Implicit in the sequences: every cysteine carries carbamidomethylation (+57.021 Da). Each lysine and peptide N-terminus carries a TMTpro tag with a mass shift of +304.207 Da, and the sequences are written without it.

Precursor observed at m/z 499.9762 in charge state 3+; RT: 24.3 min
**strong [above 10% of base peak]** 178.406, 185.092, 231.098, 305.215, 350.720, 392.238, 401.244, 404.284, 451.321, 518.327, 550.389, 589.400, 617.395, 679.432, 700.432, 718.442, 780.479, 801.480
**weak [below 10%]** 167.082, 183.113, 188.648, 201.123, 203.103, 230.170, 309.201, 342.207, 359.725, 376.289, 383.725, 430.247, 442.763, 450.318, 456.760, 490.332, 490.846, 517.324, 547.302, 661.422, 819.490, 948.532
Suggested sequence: VNVTTEVK
How sure: 99%
Runners-up: none found
PTMs: only the fixed ones | Monoisotopic mass: 1496.9059 Da | Matched intensity: 81% | Backbone bonds with an ion: 7 of 7 | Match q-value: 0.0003 | Observed mass: 1496.907 Da | Stretches of unproven order: none
Labelled peaks: 451.321 y1+; 550.389 y2+; 679.432 y3+; 780.479 y4+; 404.284 b1+; 518.327 b2+; 617.395 b3+; 718.442 b4+; 819.490 b5+; 948.532 b6+; 661.422 y3-H2O+; 700.432 b4-H2O+; 801.480 b5-H2O+; 376.289 a1+; 490.332 a2+; 589.400 a3+; 183.113 int(VT-H2O); 185.092 int(TT-H2O); 201.123 int(VT); 203.103 int(TT); 231.098 int(TE); 305.215 whole tag

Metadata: Sample species: Homo sapiens. Sample details: strain: HCT116; material: cell lysate; extract: soluble fraction after 48-58 °C heat gradient; multiplexed treatments: water control, O-acetyl-ADP-ribose, ADP-ribose, nicotinamide, NAD, AMP (1 mM each). Protease used: trypsin. Peptides were fragmented with HCD and the spectra were recorded on Orbitrap Fusion Lumos.